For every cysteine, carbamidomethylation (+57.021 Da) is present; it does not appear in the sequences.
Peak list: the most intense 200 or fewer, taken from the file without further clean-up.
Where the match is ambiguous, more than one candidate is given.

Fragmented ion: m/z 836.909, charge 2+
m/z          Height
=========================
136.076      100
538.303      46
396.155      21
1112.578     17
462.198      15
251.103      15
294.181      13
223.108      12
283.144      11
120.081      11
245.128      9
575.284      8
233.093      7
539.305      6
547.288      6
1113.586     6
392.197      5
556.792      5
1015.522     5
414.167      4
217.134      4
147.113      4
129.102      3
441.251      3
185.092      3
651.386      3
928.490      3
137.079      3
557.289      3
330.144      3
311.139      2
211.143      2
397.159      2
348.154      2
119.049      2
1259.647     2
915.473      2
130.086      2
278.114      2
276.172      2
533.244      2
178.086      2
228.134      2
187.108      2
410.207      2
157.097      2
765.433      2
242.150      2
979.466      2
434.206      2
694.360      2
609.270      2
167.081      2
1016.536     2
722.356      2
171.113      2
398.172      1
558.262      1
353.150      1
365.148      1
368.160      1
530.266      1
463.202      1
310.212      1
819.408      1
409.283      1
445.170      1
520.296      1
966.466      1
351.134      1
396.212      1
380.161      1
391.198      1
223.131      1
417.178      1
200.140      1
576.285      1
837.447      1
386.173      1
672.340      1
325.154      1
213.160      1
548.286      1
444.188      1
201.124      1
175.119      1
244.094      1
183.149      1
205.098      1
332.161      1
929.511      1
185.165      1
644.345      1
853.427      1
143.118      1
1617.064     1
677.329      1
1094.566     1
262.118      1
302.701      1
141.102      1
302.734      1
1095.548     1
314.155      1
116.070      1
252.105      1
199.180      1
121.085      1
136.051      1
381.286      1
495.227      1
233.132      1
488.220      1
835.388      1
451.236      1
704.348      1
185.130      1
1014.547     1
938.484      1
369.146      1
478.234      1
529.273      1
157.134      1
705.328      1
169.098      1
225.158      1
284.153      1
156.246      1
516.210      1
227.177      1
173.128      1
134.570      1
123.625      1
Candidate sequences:
1) YSYFPSYNIPFFK (99%)
Modifications: none
Formula: C86H109N15O20
Monoisotopic mass: 1671.7973 Da
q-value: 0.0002
Source protein: Putative phospholipase B-like 2 (F09B12.3, O62146)
Residues: 408-420
Neutral mass: 1671.803 Da
Peak labels: 147.113: y1, 294.181: y2, 441.251: y3, 538.303: y4, 651.386: y5, 765.433: y6, 928.490: y7, 1015.522: y8, 1112.578: y9, 556.792: y9^2+, 1259.647: y10, 251.103: b2, 414.167: b3, 129.102: y1-18, 130.086: y1-17, 276.172: y2-18, 520.296: y4-18, 1094.566: y9-18, 1095.548: y9-17, 233.093: b2-18, 396.155: b3-18, 223.108: a2, 386.173: a3, 157.097: PS-28 internal, 167.081: PS-18 internal, 183.149: IP-28 internal, 185.092: PS internal, 200.140: NI-28 internal, 211.143: IP internal, 217.134: FP-28 internal, 228.134: NI internal, 245.128: FP internal, 278.114: YN internal, 283.144: YF-28 internal, 311.139: YF internal, 330.144: PSY-18 internal, 332.161: FPS internal, 348.154: PSY internal, 365.148: SYN internal, 380.161: SYF-18 internal, 391.198: YNI internal, 392.197: PFF internal, 398.172: SYF internal, 462.198: PSYN internal, 495.227: SYFP internal, 575.284: PSYNI internal, 672.340: PSYNIP internal, 120.081: imm(F), 136.076: imm(Y), 121.085: imm(F) iso1, 137.079: imm(Y) iso1, 252.105: b2 iso1, 397.159: b3-18 iso1, 463.202: PSYN internal iso1, 539.305: y4 iso1, 557.289: y9^2+ iso1, 576.285: PSYNI internal iso1, 1113.586: y9 iso1

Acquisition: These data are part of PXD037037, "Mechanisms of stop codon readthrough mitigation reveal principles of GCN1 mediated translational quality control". The study covers Caenorhabditis elegans and Homo sapiens. The digest was prepared with trypsin. The fragmentation method was HCD, and the measurements were made on Q Exactive HF.